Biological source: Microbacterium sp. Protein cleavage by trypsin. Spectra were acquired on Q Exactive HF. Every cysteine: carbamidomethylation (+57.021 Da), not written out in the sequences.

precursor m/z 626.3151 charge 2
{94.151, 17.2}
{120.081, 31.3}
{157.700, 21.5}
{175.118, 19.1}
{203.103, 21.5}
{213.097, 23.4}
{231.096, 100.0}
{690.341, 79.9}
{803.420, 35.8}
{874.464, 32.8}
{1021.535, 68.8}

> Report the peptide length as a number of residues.
It contains 11 residues.

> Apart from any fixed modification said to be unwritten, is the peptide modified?
No, none.

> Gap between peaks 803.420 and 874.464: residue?
gap=71.044; residue=alanine (A); residue mass=71.037

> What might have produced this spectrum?
* TEFALSDDVVR - 99%

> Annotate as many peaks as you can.
- y1, 175.118
- y6, 690.341
- y7, 803.420
- y8, 874.464
- y9, 1021.535
- b2, 231.096
- a2, 203.103
- imm. F, 120.081

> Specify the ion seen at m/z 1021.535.
Peak m/z 1021.535 -> y9: the last 9 residues (FALSDDVVR), charge 1+.

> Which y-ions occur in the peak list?
y1, y6, y7, y8 and y9.

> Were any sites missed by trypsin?
The peptide contains none.

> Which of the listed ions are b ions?
b2.